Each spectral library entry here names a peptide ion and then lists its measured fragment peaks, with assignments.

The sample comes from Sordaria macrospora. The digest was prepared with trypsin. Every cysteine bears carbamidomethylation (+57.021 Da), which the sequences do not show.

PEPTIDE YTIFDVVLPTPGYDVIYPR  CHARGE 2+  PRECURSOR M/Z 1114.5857
175.118 <0.015> y1
180.980 <0.014>
202.887 <0.012>
247.108 <0.031> b2-H2O
261.160 <0.018> int IF
265.121 <0.017> b2
272.172 <0.037> y2
275.432 <0.013>
322.159 <0.018>
360.190 <0.070> b3-H2O
362.170 <0.033> int FDV
376.189 <0.029> int IFD
384.956 <0.014>
427.252 <0.016>
435.234 <0.031> y3
450.460 <0.018>
475.255 <0.032> int IFDV
510.294 <0.015>
532.242 <0.016> int PGYDV
558.289 <0.047>
574.316 <0.023>
576.303 <0.017>
623.376 <0.017>
640.301 <0.027> b5
647.389 <0.147> y5
657.359 <0.068>
721.348 <0.031> b6-H2O
722.362 <0.030>
740.375 <0.021>
793.432 <0.018>
820.422 <0.038> b7-H2O
1001.553 <0.045>
1079.544 <0.147> y9
1143.638 <0.034>
1181.584 <0.017>
1277.655 <1.000> y11
1279.635 <0.090>
1390.755 <0.163> y12
1391.739 <0.350>
1489.795 <0.173> y13
1589.840 <0.024>
1704.840 <0.034>
Confidence in the match: 0.99

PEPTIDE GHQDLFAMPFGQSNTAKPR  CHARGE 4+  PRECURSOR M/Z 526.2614
169.060 <0.017>
175.119 <0.031> y1
178.061 <0.016>
186.088 <0.025> int GQ
195.088 <0.054> b2
217.133 <0.313> int PF-CO
245.129 <0.107> int PF
266.124 <0.019> int HQ
272.172 <0.202> y2
302.151 <0.038> int PFG
319.176 <0.030>
323.146 <0.028> b3
333.155 <0.024> int FGQ
362.677 <0.014>
381.152 <0.019> int HQD
385.189 <0.022> b7++
387.217 <0.019> y7++
400.267 <0.063> y3
401.882 <0.063>
430.206 <0.055> int PFGQ
438.173 <0.074> b4
470.753 <0.032> y9-H2O++
471.308 <0.085> y4
480.259 <0.021>
523.261 <0.024> a5
534.234 <0.016> b5-NH3
551.260 <0.110> b5
553.791 <0.031>
572.351 <0.087> y5
577.270 <0.014>
589.271 <0.016>
602.318 <0.140>
622.296 <0.068>
650.306 <0.040>
656.280 <0.037>
667.831 <0.019>
670.332 <0.046> a6
681.303 <0.016> b6-NH3
686.394 <0.106> y6
698.325 <0.171> b6
701.329 <0.047>
724.342 <0.031>
741.367 <0.133> a7
751.343 <0.043>
753.335 <0.036>
756.409 <0.027>
769.363 <0.438> b7
773.426 <0.288> y7
884.461 <0.053> y8-NH3
900.400 <0.041> b8
901.491 <0.058> y8
902.478 <0.024>
923.460 <0.019>
931.455 <0.027>
941.483 <0.112> y9-NH3
958.508 <0.683> y9
960.501 <0.024>
1087.544 <0.013>
1088.547 <0.061> y10-NH3
1105.574 <0.495> y10
1115.548 <0.023>
1184.610 <0.026> y11-H2O
1185.610 <0.074> y11-NH3
1202.611 <1.000>
Confidence in the match: 0.99

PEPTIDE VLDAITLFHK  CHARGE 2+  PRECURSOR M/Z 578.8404
84.045 <0.075>
84.081 <0.042> imm. K-NH3
86.097 <0.774> imm. L/I
101.071 <0.062>
102.055 <0.075>
110.072 <0.088> imm. H
120.081 <0.034> imm. F
129.102 <0.081> y1-H2O
130.086 <0.034> y1-NH3
136.076 <0.243>
143.118 <0.094>
147.113 <0.079> y1
156.077 <0.038>
157.134 <0.035> int AI-CO
171.114 <0.042>
185.128 <0.029> int AI
185.165 <1.000> a2
186.087 <0.051>
187.071 <0.034> int DA
187.144 <0.027> int IT-CO
201.124 <0.054> int LD-CO
204.134 <0.100>
213.159 <0.338> b2
215.139 <0.041> int IT
228.134 <0.046>
229.117 <0.068> int LD
242.150 <0.031>
243.134 <0.028>
244.093 <0.045>
266.161 <0.127> y2-H2O
284.171 <0.269> y2
285.134 <0.083> int FH
300.154 <0.131> int LDA
317.175 <0.028>
317.220 <0.046>
328.186 <0.243> b3
371.228 <0.035> a4
372.151 <0.052>
383.193 <0.058>
399.223 <0.139> b4
401.202 <0.033> int DAIT
413.229 <0.036> y3-H2O
431.240 <0.173> y3
496.275 <0.077>
499.269 <0.054> int TLFH
514.287 <0.027>
529.306 <0.037> y9++
544.323 <0.117> y4
573.337 <0.027>
627.359 <0.042> y5-H2O
645.373 <0.376> y5
688.358 <0.151>
758.456 <0.251> y6
770.412 <0.038>
787.423 <0.051>
798.412 <0.070>
816.415 <0.042>
829.494 <0.259> y7
916.416 <0.028>
926.509 <0.078> y8-H2O
944.519 <0.776> y8
945.508 <0.030>
951.491 <0.058>
1057.603 <0.124> y9
Confidence in the match: 0.99

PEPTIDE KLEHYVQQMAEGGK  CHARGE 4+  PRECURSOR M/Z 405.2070
120.081 <0.065>
128.082 <0.053>
129.066 <0.090>
129.102 <0.626> y1-H2O
130.086 <0.177> y1-NH3
136.076 <0.271> imm. Y
146.093 <0.085>
147.113 <0.252> y1
155.081 <0.024>
169.061 <0.037>
173.092 <0.060> int AE-CO
186.124 <0.119> y2-H2O
196.381 <0.033>
201.087 <0.078> int AE
204.134 <0.258> y2
228.134 <0.072> int VQ
239.114 <0.043> int EH-CO
240.098 <0.057>
257.125 <0.074> int QQ
261.156 <0.796> y3
267.109 <0.031> int EH
301.130 <0.037> int HY
331.667 <0.073>
336.179 <0.037> b5++
371.717 <0.128>
372.187 <0.683> y4-H2O
377.198 <0.022> b6-NH3++
385.712 <0.134> b6++
390.198 <0.592> y4
394.225 <0.079>
425.215 <0.092>
427.231 <0.073>
430.170 <0.046> int EHY
435.745 <0.025>
443.223 <0.032> y5-H2O
455.728 <0.022>
458.257 <0.314>
461.234 <0.985> y5
490.767 <0.025>
491.260 <0.089> b4-NH3
496.746 <0.036>
499.772 <0.028>
504.765 <0.056> b8-H2O++
505.258 <0.168> b8-NH3++
508.288 <0.173> b4
518.269 <0.025>
524.267 <0.062>
526.781 <0.026>
590.328 <0.022>
592.277 <0.097> y6
643.352 <0.034> a5
654.317 <0.025>
671.351 <0.145> b5
742.421 <0.055> a6
752.400 <0.036>
753.389 <0.053> b6-NH3
770.420 <0.467> b6
782.377 <0.063>
881.446 <0.388> b7-NH3
882.461 <0.023>
898.478 <1.000> b7
899.467 <0.071>
1026.525 <0.422>
1064.546 <0.098>
Confidence in the match: 0.99

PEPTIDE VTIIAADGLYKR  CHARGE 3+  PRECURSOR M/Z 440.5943
115.087 <0.028> int AA-CO
128.107 <0.116>
138.091 <0.014>
143.081 <0.035> int AA
155.118 <0.016>
157.133 <0.059> int IA-CO
173.128 <0.183> a2
175.119 <0.067> y1
183.113 <0.039> b2-H2O
185.128 <0.093> int IA
187.144 <0.198> int TI-CO
196.912 <0.023>
197.128 <0.019> int TI-H2O
199.180 <0.237> int II-CO
201.123 <0.122> b2
215.139 <0.094> int TI
227.175 <0.073> int II
296.197 <0.048> b3-H2O
298.212 <0.011> int IIA
301.798 <0.034>
303.213 <0.025> y2
318.695 <0.027> y5++
328.224 <0.012> int TII
371.193 <0.010> int IAAD
376.209 <0.048> y6++
402.726 <0.010> y7-H2O++
411.726 <0.053> y7++
466.276 <0.071> y3
503.787 <0.115> y9++
560.331 <0.029> y10++
579.362 <0.024> y4
610.850 <0.029> y11++
619.355 <0.012> y5-NH3
636.382 <0.300> y5
734.381 <0.012> y6-NH3
751.408 <0.225> y6
822.447 <0.332> y7
875.466 <0.014> y8-H2O
893.483 <1.000> y8
1006.565 <0.207> y9
Confidence in the match: 0.99